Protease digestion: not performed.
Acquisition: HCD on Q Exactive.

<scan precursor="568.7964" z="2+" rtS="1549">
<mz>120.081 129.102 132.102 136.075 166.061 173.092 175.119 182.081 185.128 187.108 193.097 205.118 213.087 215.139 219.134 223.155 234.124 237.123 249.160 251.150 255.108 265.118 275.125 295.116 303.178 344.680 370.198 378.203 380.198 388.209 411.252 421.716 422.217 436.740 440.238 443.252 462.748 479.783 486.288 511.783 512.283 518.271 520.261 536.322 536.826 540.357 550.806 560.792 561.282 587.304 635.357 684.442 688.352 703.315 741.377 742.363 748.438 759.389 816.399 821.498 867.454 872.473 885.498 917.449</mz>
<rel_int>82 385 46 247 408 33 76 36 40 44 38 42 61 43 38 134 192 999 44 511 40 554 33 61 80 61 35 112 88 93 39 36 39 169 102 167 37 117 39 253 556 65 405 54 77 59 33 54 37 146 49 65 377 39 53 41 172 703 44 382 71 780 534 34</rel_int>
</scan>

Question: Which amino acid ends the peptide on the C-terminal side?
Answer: R = arginine.

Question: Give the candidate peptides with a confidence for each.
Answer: TYLATFHQR (prob. 0.99)

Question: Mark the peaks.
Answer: 120.081 immonium F; 136.075 immonium Y; 173.092 AT internal; 175.119 y1; 185.128 LA internal; 237.123 a2; 265.118 b2; 303.178 y2; 344.680 y5++; 378.203 b3; 380.198 y6++; 436.740 y7++; 440.238 y3; 518.271 y8++; 587.304 y4; 688.352 y5; 741.377 y6-H2O; 742.363 y6-NH3; 759.389 y6; 816.399 b7-H2O; 872.473 y7

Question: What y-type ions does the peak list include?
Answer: y1, y2, y3, y4, y5, y6, y7 and y8.

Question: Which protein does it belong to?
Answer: Eukaryotic translation initiation factor 3 subunit B (EIF3B, P55884), residues 347 to 355.